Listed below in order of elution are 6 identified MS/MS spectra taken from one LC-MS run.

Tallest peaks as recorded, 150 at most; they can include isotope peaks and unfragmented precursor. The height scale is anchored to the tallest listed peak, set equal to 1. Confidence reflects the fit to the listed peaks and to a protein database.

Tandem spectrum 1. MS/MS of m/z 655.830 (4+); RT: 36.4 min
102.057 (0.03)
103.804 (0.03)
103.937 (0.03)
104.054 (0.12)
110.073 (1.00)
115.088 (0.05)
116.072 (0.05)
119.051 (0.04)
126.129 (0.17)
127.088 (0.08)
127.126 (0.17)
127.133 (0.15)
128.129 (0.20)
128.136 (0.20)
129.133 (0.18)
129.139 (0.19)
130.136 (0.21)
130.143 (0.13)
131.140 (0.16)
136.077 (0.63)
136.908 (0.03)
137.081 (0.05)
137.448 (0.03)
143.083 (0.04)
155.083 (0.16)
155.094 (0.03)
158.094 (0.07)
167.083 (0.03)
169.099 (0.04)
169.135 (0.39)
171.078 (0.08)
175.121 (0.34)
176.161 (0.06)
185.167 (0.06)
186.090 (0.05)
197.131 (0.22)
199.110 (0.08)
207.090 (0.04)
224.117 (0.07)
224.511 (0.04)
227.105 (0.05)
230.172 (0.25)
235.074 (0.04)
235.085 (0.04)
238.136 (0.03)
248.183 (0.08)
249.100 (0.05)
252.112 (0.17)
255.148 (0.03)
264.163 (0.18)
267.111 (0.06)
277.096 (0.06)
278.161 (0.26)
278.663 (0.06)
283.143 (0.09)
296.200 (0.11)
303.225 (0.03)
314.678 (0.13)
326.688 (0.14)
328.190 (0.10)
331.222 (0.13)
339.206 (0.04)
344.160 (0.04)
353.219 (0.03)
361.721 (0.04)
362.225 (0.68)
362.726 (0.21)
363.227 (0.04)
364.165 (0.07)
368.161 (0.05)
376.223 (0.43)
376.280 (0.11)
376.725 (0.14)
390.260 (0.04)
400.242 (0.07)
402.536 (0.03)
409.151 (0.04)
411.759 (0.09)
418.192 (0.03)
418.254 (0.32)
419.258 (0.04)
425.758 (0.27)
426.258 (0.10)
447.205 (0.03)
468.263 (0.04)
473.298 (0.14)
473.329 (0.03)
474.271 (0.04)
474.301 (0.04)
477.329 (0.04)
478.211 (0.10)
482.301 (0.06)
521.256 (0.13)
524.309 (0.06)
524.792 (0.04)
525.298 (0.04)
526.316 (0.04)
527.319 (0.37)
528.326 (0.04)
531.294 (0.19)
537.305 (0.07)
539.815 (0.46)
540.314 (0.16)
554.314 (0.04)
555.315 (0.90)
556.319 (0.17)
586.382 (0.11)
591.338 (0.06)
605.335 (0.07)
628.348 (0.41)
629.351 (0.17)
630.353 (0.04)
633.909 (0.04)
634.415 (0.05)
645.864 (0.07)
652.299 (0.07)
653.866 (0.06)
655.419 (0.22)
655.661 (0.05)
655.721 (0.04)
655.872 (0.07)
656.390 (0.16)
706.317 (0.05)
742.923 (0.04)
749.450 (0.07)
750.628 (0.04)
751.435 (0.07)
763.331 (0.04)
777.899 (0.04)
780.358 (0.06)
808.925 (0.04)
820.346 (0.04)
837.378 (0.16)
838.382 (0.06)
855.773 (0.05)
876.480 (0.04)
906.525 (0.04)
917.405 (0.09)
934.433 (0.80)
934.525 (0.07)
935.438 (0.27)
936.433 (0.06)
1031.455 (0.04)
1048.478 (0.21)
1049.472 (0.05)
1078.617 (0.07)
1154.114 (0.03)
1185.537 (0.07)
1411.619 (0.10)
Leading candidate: [TMT6plex]-TSHPVVIDMPEHNPGQMGGTMR
Chance of being right: 99%
Could also be: -
Peak annotations:
y1 175.12
y5 521.26
y6 652.30
y7 780.36
y8 837.38
y9 934.43
y10 1048.48
y11 1185.54
y13^2 706.32
b1 331.22
b2 418.25
b3 555.32
b3^2 278.16
b4^2 326.69
b5 751.44
b5^2 376.22
b6^2 425.76
b7^2 482.30
b8 1078.62
b8^2 539.82
b9^2 605.34
b10^2 653.87
y1-NH3 158.09
y4-NH3 447.21
y7-NH3 763.33
y8-NH3 820.35
y9-NH3 917.41
y10-NH3 1031.46
b2-H2O 400.24
b3-H2O 537.31
b7-H2O^2 473.30
a1 303.23
a2 390.26
a3 527.32
PG-CO internal 127.09
PG internal 155.08
PV-CO internal 169.14
GQ internal 186.09
PV internal 197.13
PE-CO internal 199.11
HN-CO internal 224.12
PE internal 227.11
EH-H2O internal 249.10
HN internal 252.11
EH internal 267.11
PGQ internal 283.14
PVV internal 296.20
VID internal 328.19
PEH internal 364.17
PEHN internal 478.21
Imm-E 102.06
Imm-M 104.05
Imm-H 110.07
intact tag 230.17
reporter ion 126.13
reporter ion 127.13
reporter ion 127.13
reporter ion 128.13
reporter ion 128.14
reporter ion 129.13
reporter ion 129.14
reporter ion 130.14
reporter ion 130.14
reporter ion 131.14
b3^2+i 278.66
b5^2+i 376.73
b2+i 419.26
b6^2+i 426.26
a3+i 528.33
b8^2+i 540.31
b3+i 556.32
y8+i 838.38
y9+i 935.44
y9+2i 936.43

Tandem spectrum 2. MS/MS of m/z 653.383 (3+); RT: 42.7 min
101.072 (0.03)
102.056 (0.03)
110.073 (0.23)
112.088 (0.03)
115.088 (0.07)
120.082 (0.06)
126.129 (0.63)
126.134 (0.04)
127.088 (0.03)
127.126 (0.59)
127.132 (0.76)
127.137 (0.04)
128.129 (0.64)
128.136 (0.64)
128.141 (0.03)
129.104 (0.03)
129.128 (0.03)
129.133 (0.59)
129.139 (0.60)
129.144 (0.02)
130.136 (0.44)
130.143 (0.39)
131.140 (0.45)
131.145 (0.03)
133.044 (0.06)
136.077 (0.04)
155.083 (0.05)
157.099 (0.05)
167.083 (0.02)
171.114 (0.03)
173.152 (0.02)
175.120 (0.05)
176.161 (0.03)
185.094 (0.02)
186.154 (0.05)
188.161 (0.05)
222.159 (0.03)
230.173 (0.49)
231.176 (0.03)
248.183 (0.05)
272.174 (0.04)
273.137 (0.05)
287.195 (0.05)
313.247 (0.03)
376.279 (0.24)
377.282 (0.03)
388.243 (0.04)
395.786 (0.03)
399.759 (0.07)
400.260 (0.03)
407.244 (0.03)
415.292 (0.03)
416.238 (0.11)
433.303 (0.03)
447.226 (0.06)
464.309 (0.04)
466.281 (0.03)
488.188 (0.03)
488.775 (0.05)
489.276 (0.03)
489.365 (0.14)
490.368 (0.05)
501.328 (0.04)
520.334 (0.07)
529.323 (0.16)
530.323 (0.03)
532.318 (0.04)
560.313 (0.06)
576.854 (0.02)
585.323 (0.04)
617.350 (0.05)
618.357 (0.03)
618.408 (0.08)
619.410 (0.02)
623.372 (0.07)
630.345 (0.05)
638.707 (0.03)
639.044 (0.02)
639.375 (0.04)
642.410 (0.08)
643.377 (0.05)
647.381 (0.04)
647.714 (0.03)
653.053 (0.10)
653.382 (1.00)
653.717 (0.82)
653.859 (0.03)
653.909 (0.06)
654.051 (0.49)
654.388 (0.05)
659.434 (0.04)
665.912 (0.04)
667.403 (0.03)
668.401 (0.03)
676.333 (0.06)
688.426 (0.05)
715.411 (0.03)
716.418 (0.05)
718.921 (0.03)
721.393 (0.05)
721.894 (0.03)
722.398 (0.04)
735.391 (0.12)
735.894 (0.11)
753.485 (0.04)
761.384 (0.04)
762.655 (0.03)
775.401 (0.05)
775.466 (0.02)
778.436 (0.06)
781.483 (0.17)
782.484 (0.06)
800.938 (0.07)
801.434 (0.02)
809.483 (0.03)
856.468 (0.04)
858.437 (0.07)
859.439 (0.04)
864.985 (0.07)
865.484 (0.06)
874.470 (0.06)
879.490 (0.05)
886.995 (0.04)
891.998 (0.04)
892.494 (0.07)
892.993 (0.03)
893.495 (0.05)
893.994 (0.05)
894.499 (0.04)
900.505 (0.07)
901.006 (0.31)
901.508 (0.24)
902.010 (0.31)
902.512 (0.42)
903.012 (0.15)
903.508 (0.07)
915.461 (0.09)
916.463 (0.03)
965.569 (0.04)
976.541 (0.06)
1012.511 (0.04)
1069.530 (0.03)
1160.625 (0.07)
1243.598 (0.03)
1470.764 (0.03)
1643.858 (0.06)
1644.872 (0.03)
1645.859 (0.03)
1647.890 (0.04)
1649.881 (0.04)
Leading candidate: [TMT6plex]-GELLRPSPTC[Carbamidomethyl]EIK[TMT6plex]
Chance of being right: 99%
Could also be: -
Peak annotations:
y1 376.28
y2 489.37
y3 618.41
y4 778.44
y5 879.49
y6 976.54
y6^2 488.78
y8 1160.63
y10^2 715.41
b1 287.20
b2 416.24
b3 529.32
b4 642.41
b5^2 399.76
b11^2 735.39
b5-NH3 781.48
b7-NH3 965.57
a2 388.24
a3 501.33
precursor-H2O^3 647.38
precursor^3 653.38
PTC[Carbamidomethyl]E internal 488.19
Imm-E 102.06
Imm-R-NH3 112.09
Imm-C(cam) 133.04
intact tag 230.17
reporter ion 126.13
reporter ion 126.13
reporter ion 127.13
reporter ion 127.13
reporter ion 127.14
reporter ion 128.13
reporter ion 128.14
reporter ion 128.14
reporter ion 129.13
reporter ion 129.13
reporter ion 129.14
reporter ion 129.14
reporter ion 130.14
reporter ion 130.14
reporter ion 131.14
reporter ion 131.15
intact tag+i 231.18
y1+i 377.28
b5^2+i 400.26
y6^2+i 489.28
y2+i 490.37
b3+i 530.32
y3+i 619.41
precursor-H2O^3+i 647.71
precursor^3+i 653.72
precursor^3+2i 654.05
precursor^3+3i 654.39
b11^2+i 735.89
b5-NH3+i 782.48

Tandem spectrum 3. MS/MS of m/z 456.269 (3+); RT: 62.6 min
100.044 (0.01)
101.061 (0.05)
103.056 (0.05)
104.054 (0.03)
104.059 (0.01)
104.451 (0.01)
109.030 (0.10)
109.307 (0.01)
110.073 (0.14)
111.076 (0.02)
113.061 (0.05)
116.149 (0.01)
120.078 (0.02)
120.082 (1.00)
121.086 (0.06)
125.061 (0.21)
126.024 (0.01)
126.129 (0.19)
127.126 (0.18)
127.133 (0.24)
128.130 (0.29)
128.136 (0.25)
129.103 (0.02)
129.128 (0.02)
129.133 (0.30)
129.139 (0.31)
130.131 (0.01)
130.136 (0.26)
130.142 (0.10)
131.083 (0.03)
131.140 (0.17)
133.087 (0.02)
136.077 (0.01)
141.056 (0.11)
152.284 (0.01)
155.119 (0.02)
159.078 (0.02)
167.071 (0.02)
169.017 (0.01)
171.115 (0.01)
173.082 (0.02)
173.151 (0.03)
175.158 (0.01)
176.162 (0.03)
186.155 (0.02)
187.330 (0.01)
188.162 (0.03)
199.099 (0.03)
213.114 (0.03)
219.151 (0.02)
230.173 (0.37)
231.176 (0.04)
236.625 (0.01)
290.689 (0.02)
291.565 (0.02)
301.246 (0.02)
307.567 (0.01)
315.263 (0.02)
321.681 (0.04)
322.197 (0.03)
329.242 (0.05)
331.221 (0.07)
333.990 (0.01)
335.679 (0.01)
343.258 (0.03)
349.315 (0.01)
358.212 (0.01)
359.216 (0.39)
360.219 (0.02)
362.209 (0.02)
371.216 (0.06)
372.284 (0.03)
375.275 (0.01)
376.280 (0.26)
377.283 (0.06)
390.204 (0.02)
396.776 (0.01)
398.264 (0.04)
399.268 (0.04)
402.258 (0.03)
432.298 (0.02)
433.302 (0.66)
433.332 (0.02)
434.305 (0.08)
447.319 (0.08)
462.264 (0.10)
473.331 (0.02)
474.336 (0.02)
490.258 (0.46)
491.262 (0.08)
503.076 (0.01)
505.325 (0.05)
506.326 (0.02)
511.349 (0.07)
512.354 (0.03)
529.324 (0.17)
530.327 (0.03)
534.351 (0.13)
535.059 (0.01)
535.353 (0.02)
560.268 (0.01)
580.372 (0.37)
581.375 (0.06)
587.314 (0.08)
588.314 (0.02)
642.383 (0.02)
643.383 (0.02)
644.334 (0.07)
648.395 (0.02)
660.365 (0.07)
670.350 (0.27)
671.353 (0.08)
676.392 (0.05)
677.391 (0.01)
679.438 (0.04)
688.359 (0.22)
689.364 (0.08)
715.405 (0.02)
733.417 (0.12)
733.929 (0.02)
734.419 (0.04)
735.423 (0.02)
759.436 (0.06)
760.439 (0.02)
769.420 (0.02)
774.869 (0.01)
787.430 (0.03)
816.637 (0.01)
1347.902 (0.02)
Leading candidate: [TMT6plex]-EMPTVFGK[TMT6plex]
Chance of being right: 99%
Could also be: -
Peak annotations:
y1 376.28
y2 433.30
y3 580.37
y3^2 290.69
y4 679.44
b1 359.22
b2 490.26
b3 587.31
b4 688.36
b5 787.43
b4-H2O 670.35
b5-H2O 769.42
a1 331.22
a2 462.26
a4 660.37
a5 759.44
Imm-M 104.05
Imm-F 120.08
intact tag 230.17
reporter ion 126.13
reporter ion 127.13
reporter ion 127.13
reporter ion 128.13
reporter ion 128.14
reporter ion 129.13
reporter ion 129.13
reporter ion 129.14
reporter ion 130.13
reporter ion 130.14
reporter ion 130.14
reporter ion 131.14
Imm-F+i 121.09
intact tag+i 231.18
b1+i 360.22
y1+i 377.28
y2+i 434.31
b2+i 491.26
y3+i 581.38
b3+i 588.31
b4-H2O+i 671.35
b4+i 689.36
a5+i 760.44

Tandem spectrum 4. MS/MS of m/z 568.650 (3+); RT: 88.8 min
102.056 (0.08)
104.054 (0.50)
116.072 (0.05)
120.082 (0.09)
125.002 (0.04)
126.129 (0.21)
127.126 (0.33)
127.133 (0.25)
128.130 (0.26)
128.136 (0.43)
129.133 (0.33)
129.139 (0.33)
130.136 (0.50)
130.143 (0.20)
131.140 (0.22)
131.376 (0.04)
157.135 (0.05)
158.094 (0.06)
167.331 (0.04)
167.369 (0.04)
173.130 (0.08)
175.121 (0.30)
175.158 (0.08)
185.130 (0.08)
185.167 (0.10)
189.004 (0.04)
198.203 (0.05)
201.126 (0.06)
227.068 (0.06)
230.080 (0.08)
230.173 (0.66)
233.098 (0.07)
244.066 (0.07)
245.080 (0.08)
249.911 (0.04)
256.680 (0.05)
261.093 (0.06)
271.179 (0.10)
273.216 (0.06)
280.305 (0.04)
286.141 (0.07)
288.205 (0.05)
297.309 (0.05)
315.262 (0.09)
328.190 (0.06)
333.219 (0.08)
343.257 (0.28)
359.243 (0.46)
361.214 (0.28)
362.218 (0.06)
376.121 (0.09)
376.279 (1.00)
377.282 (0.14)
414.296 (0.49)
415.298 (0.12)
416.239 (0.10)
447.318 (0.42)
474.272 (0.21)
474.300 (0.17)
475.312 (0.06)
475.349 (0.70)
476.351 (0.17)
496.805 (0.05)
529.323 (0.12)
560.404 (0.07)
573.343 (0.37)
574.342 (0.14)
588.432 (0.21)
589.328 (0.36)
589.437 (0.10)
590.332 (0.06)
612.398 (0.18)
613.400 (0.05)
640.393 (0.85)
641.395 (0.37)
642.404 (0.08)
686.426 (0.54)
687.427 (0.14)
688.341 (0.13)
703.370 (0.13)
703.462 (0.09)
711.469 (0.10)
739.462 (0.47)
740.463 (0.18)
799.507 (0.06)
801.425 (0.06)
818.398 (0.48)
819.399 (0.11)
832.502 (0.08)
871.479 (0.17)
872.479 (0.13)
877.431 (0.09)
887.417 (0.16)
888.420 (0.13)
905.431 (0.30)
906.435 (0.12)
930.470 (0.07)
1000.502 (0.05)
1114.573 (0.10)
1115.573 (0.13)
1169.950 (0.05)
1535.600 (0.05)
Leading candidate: [TMT6plex]-MLDNDSILVDAIR
Chance of being right: 99%
Could also be: -
Peak annotations:
y1 175.12
y2 288.21
y3 359.24
y4 474.27
y5 573.34
y6 686.43
y7 799.51
b1 361.21
b2 474.30
b3 589.33
b4 703.37
b5 818.40
b6 905.43
y1-NH3 158.09
y2-NH3 271.18
b6-H2O 887.42
b7-H2O 1000.50
b8-NH3 1114.57
a1 333.22
a6 877.43
VDA internal 286.14
LVD internal 328.19
Imm-M 104.05
intact tag 230.17
reporter ion 126.13
reporter ion 127.13
reporter ion 127.13
reporter ion 128.13
reporter ion 128.14
reporter ion 129.13
reporter ion 129.14
reporter ion 130.14
reporter ion 130.14
reporter ion 131.14
b1+i 362.22
y5+i 574.34
b3+i 590.33
y6+i 687.43
b5+i 819.40
b6-H2O+i 888.42
b6+i 906.44
b8-NH3+i 1115.57

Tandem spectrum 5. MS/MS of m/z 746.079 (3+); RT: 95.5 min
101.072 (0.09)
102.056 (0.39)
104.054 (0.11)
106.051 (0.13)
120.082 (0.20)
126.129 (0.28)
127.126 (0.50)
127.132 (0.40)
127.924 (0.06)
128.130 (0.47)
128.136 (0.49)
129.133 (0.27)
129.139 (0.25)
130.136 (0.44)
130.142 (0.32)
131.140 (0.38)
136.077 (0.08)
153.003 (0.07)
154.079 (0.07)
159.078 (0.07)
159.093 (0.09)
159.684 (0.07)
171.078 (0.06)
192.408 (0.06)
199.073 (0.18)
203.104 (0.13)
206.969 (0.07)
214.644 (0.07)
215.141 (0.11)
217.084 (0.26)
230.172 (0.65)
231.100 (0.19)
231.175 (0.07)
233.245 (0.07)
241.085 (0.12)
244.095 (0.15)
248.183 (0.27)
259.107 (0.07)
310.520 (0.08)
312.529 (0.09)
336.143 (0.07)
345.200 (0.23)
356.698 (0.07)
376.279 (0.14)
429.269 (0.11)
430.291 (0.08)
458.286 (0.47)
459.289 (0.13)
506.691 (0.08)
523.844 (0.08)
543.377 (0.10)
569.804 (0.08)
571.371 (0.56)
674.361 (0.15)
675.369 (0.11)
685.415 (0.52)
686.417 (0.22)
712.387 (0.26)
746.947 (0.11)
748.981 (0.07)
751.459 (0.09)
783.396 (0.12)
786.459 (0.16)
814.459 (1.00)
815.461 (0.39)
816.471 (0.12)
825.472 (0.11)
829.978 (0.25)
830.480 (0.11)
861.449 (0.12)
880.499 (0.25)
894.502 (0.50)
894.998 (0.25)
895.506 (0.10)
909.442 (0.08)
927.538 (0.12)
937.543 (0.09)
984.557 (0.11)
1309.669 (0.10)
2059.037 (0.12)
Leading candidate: [TMT6plex]-DLLNELGSTK[TMT6plex]EELTES
Chance of being right: 99%
Could also be: -
Peak annotations:
y1 106.05
y3 336.14
y10 1309.67
b1 345.20
b2 458.29
b3 571.37
b4 685.42
b5 814.46
b6 927.54
b7 984.56
b11^2 829.98
b12^2 894.50
y2-H2O 217.08
a2 430.29
a3 543.38
a5 786.46
TE-CO internal 203.10
LT internal 215.14
TE internal 231.10
NE internal 244.10
Imm-E 102.06
intact tag 230.17
reporter ion 126.13
reporter ion 127.13
reporter ion 127.13
reporter ion 128.13
reporter ion 128.14
reporter ion 129.13
reporter ion 129.14
reporter ion 130.14
reporter ion 130.14
reporter ion 131.14
intact tag+i 231.18
b2+i 459.29
b4+i 686.42
b5+i 815.46
b5+2i 816.47
b11^2+i 830.48
b12^2+i 895.00
b12^2+2i 895.51

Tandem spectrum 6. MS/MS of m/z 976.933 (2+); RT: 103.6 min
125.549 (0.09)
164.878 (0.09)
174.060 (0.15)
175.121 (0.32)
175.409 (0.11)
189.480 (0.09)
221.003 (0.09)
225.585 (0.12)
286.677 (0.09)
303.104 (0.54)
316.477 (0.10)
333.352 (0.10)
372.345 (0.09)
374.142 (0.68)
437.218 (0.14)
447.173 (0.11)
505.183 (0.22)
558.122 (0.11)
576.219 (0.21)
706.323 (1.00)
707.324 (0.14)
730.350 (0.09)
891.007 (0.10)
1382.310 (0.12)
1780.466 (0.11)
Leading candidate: [Acetyl]-MEAMAASTSLPDPGDFDR
Chance of being right: 90%
Could also be: -
Peak annotations:
y1 175.12
y3 437.22
y6 706.32
b1 174.06
b2 303.10
b3 374.14
b4 505.18
b5 576.22
y6+i 707.32

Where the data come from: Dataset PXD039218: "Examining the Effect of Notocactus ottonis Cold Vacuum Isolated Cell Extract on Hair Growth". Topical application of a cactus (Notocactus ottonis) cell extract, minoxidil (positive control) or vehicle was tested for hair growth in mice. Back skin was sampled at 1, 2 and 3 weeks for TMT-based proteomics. Skin proteins extracted, FASP trypsin digestion, TMT 10-plex labelling, basic pH reversed-phase stage-tip fractionation into 12 fractions, LC-MS/MS on Q Exactive. The sample: organism: Mus musculus; material: skin; treatment: vehicle (propylene glycol, ethanol, water); time: 1 week; fraction: 4. The sample was digested using trypsin. The spectra come from Q Exactive, and fragmentation was by HCD.